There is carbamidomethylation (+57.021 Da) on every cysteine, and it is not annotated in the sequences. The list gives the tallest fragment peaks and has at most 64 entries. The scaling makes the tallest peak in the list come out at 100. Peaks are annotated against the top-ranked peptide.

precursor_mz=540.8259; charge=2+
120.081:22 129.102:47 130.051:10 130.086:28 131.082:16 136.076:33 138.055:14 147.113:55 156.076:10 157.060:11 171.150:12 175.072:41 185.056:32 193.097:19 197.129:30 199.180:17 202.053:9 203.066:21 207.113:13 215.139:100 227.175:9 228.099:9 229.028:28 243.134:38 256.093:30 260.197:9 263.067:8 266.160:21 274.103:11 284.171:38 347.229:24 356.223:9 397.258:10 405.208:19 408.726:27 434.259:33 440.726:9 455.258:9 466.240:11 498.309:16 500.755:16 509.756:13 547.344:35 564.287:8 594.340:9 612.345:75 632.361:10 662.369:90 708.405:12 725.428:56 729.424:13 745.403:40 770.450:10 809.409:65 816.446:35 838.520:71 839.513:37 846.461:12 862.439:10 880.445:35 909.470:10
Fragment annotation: 147.11 y1 +K | 284.17 y2 +H | 397.26 y3 +L | 498.31 y4 +T | 612.35 y5 +N | 725.43 y6 +I | 838.52 y7 +L | 243.13 b2 +EI | 356.22 b3 +L | 129.10 y1-H2O | 130.09 y1-NH3 | 266.16 y2-H2O | 594.34 y5-H2O | 708.41 y6-NH3 | 215.14 a2 | 466.24 internal-NTLH
Matches:
- EILINTLHK: very strong
Mods: none
Share of listed intensity explained: 38%
Bonds covered: 7 of 8
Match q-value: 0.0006
Organism: Homo sapiens
Precursor neutral mass: 1079.637 Da
Residues the ladder does not order: E1-I2
Probable second peptide in the scan: DSAM(+15.99)DLSSLK (2+), giving 203.07 b2 | 260.20 y2 | 274.10 b3 | 347.23 y3 | 434.26 y4 | 547.34 y5 | 662.37 y6 | 809.41 y7 | 880.45 y8

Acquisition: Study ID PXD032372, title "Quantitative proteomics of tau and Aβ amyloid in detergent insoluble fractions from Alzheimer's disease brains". The analysed material came from Homo sapiens. The sample: material: frontal cortex; clinical group: Alzheimer's disease. Proteins were subjected to digestion with trypsin. Instrument: Orbitrap Eclipse (fragmentation by HCD).